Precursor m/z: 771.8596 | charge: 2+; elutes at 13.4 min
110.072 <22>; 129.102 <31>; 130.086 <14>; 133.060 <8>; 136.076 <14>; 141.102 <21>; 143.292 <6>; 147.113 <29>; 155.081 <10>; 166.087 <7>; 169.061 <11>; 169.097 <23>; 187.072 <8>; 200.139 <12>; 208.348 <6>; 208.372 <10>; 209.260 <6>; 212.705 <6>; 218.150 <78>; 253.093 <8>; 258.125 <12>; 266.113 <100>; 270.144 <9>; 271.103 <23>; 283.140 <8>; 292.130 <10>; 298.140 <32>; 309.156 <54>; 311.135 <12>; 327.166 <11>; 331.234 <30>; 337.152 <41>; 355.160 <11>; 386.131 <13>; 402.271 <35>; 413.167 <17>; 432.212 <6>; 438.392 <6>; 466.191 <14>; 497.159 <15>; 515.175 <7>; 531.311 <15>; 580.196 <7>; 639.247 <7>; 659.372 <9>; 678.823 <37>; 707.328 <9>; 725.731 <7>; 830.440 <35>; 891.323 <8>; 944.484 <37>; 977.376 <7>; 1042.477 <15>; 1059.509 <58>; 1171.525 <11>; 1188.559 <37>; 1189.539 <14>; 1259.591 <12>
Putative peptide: EGPAEDNGNQEAIAK (very strong, 99%)
Formula: C62H99N19O27 | Theoretical neutral mass: 1541.6958 Da | Precursor error: +5.7 ppm | Share of listed intensity explained: 72%
Marked peaks:
110.072 <22> "?"; 129.102 <31> "y1-H2O"; 130.086 <14> "y1-NH3"; 133.060 <8> "?"; 136.076 <14> "?"; 141.102 <21> "internal-PA-CO"; 143.292 <6> "?"; 147.113 <29> "y1"; 155.081 <10> "internal-GP"; 166.087 <7> "?"; 169.061 <11> "b2-H2O"; 169.097 <23> "internal-PA"; 187.072 <8> "b2"; 200.139 <12> "y2-H2O"; 208.348 <6> "?"; 208.372 <10> "?"; 209.260 <6> "?"; 212.705 <6> "?"; 218.150 <78> "y2"; 253.093 <8> "?"; 258.125 <12> "?"; 266.113 <100> "b3-H2O"; 270.144 <9> "?"; 271.103 <23> "?"; 283.140 <8> "?"; 292.130 <10> "?"; 298.140 <32> "internal-PAE"; 309.156 <54> "?"; 311.135 <12> "?"; 327.166 <11> "a4"; 331.234 <30> "y3"; 337.152 <41> "b4-H2O"; 355.160 <11> "b4"; 386.131 <13> "?"; 402.271 <35> "y4"; 413.167 <17> "internal-PAED"; 432.212 <6> "?"; 438.392 <6> "?"; 466.191 <14> "b5-H2O"; 497.159 <15> "?"; 515.175 <7> "?"; 531.311 <15> "y5"; 580.196 <7> "?"; 639.247 <7> "?"; 659.372 <9> "y6"; 678.823 <37> "y13²⁺"; 707.328 <9> "y14²⁺"; 725.731 <7> "?"; 830.440 <35> "y8"; 891.323 <8> "?"; 944.484 <37> "y9"; 977.376 <7> "?"; 1042.477 <15> "y10-NH3"; 1059.509 <58> "y10"; 1171.525 <11> "y11-NH3"; 1188.559 <37> "y11"; 1189.539 <14> "?"; 1259.591 <12> "y12"

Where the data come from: Digestion was done with trypsin. Fragmentation was carried out by HCD, with Q Exactive as the instrument.